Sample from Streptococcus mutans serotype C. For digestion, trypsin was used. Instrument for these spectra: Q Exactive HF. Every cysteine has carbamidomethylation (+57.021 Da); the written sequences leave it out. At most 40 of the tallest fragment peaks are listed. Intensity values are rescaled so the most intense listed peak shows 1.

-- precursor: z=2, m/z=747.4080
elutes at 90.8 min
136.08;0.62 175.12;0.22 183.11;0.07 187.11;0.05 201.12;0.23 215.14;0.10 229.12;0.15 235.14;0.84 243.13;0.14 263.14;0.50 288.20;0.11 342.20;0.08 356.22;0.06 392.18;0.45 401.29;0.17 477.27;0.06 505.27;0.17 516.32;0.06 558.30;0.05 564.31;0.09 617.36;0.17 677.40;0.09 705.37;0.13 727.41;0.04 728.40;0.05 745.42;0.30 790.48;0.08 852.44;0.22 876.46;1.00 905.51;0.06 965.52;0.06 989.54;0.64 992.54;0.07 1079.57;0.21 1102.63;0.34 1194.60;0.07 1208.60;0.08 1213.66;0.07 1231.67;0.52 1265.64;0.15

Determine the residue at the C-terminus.
Arginine, written R.

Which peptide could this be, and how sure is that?
YVELIMQTDIIR
Est. probability: 99%

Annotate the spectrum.
ion	m/z
Y immonium	136.08
y1	175.12
internal-VE-CO	201.12
internal-EL-CO	215.14
internal-VE	229.12
a2	235.14
internal-EL	243.13
b2	263.14
y2	288.20
internal-VEL	342.20
internal-ELI	356.22
b3	392.18
y3	401.29
a4	477.27
b4	505.27
y4	516.32
y5	617.36
y6-H2O	727.41
y6-NH3	728.40
y6	745.42
y7	876.46
y8	989.54
y9	1102.63
y10-H2O	1213.66
y10	1231.67

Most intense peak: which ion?
m/z 876.46 is identified as y7, representing the last 7 residues (MQTDIIR), charge 1+.

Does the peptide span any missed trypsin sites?
None were missed.

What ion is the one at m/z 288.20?
At m/z 288.20: y2, corresponding to the last 2 residues (IR), charge 1+.

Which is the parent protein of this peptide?
Phosphoenolpyruvate carboxylase (ppc, Q8DV10), residues 181 to 192.